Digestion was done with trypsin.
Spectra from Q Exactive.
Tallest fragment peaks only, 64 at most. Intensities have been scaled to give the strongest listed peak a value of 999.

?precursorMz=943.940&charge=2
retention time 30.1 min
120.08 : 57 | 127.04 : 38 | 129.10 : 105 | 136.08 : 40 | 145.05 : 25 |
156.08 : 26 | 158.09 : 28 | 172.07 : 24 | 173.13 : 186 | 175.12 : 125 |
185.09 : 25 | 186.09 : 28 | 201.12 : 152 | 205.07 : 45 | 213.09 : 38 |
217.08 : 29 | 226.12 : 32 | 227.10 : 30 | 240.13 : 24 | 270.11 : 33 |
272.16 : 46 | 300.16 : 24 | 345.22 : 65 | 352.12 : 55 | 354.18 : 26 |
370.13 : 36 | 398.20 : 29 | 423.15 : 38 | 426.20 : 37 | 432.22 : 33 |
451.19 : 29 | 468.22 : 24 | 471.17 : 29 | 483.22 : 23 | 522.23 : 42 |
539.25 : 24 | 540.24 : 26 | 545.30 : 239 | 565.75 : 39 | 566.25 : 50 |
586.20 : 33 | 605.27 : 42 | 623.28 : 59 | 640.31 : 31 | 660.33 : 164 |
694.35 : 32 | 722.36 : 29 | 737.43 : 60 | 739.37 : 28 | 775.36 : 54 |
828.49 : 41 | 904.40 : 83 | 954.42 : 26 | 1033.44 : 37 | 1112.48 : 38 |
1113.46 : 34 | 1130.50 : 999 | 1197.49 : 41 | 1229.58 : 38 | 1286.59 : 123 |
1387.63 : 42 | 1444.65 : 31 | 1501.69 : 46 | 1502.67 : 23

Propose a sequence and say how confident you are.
{"SLANGGTGVPEEDDLEGAR": "firm, 99%"}

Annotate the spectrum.
1130.50	y(10)
545.30	y(5)
173.13	a(2)
660.33	y(6)
201.12	b(2)
175.12	y(1)
1286.59	y(12)
904.40	y(8)
775.36	y(7)
566.25	y(10)^2+ iso1
272.16	b(3)
1501.69	y(15)
1387.63	y(13)
565.75	y(10)^2+
1112.48	y(10)-H2O
1229.58	y(11)
1033.44	y(9)
426.20	b(5)-NH3
1113.46	y(10)-NH3
586.20	PEEDD internal
432.22	y(4)
1444.65	y(14)
640.31	b(8)-H2O
227.10	PE internal
471.17	PEED internal
739.37	b(9)-H2O
186.09	AN internal
158.09	y(1)-NH3
300.16	LEG internal
172.07	NG internal
483.22	b(6)-NH3

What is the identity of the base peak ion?
The ion observed at m/z 1130.50 is y(10). It represents the last 10 residues (PEEDDLEGAR), charge 1+.

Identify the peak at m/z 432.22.
The identity of the m/z 432.22 peak is y(4): the last 4 residues (EGAR), charge 1+.